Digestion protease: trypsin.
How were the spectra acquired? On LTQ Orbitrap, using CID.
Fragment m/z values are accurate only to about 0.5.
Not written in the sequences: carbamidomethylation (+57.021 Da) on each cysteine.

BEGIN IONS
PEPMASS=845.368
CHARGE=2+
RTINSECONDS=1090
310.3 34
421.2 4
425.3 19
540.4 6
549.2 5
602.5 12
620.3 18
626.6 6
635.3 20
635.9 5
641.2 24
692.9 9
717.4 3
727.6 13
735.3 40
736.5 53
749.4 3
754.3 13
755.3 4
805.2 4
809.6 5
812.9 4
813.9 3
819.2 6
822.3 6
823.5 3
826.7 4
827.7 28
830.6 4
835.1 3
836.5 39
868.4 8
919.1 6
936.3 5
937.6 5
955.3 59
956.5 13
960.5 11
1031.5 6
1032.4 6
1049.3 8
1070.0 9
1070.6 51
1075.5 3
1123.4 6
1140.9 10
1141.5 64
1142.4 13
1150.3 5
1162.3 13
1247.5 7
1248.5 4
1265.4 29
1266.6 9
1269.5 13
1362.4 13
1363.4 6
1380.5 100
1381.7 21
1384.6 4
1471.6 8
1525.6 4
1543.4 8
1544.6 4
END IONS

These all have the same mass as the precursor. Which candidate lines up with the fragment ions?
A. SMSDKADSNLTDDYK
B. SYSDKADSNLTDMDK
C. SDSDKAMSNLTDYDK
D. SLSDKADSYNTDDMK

The answer is A. Matched b and y ions per candidate: 26 for A, 2 for B, 13 for C and 3 for D.

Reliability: 99%
Fragment assignments: 310.3 y2 +YK | 425.3 y3 +D | 540.4 y4 +D | 641.2 y5 +T | 754.3 y6 +L | 868.4 y7 +N | 955.3 y8 +S | 1070.6 y9 +D | 1141.5 y10 +A | 1269.5 y11 +K | 635.3 y11²⁺ | 1384.6 y12 +D | 692.9 y12²⁺ | 1471.6 y13 +S | 736.5 y13²⁺ | 421.2 b4 | 549.2 b5 +K | 620.3 b6 +A | 735.3 b7 +D | 822.3 b8 +S | 936.3 b9 +N | 1049.3 b10 +L | 1150.3 b11 +T | 1265.4 b12 +D | 1380.5 b13 +D | 1543.4 b14 +Y | 1123.4 y10-H2O | 727.6 y13-H2O²⁺ | 602.5 b6-H2O | 717.4 b7-H2O | 805.2 b8-NH3 | 1031.5 b10-H2O | 1247.5 b12-H2O | 1362.4 b13-H2O | 1525.6 b14-H2O | 836.5 p-H2O²⁺ | 755.3 y6 13C | 956.5 y8 13C | 1142.4 y10 13C | 1266.6 b12 13C | 1381.7 b13 13C | 1544.6 b14 13C